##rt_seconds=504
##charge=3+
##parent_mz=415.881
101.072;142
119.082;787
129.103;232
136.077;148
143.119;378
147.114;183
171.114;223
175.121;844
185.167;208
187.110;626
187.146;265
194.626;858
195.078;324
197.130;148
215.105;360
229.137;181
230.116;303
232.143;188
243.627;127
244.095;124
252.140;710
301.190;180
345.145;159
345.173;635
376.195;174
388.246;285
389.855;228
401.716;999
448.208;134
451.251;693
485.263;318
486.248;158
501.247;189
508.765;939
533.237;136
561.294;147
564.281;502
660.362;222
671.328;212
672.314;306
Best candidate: TQDVLGEN(+0.98)GRR, probability 0.99
Modified residues: deamidation on N8
Calculated mass: 1244.6109 Da
Bonds covered: 7 of 10
From protein: Small ribosomal subunit protein uS3 (RPS3, P05750)
Protein's organism: Saccharomyces cerevisiae
Observed mass: 1244.621 Da
Order not fixed by the main ion series: T1-Q2, G6-E7, G9-R10
Annotation: imm. Q (101.072); int LG-CO (143.119); int LG (171.114); y1 (175.121); int DV-CO (187.110); y3²⁺ (194.626); int DV (215.105); b2 (230.116); y4-NH3²⁺ (243.627); int QD (244.095); y4²⁺ (252.140); b3 (345.145); y6²⁺ (345.173); y3 (388.246); y7²⁺ (401.716); y8²⁺ (451.251); y4-H2O (485.263); y4-NH3 (486.248); y9²⁺ (508.765); y10-NH3²⁺ (564.281); y6-H2O (671.328); y6-NH3 (672.314)

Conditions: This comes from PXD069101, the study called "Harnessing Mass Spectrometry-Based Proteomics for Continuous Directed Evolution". Species: Saccharomyces cerevisiae. Experimental condition: method: nano C18 LC, Orbitrap Fusion DDA, label-free. Digestion enzyme: trypsin. Acquired with HCD fragmentation.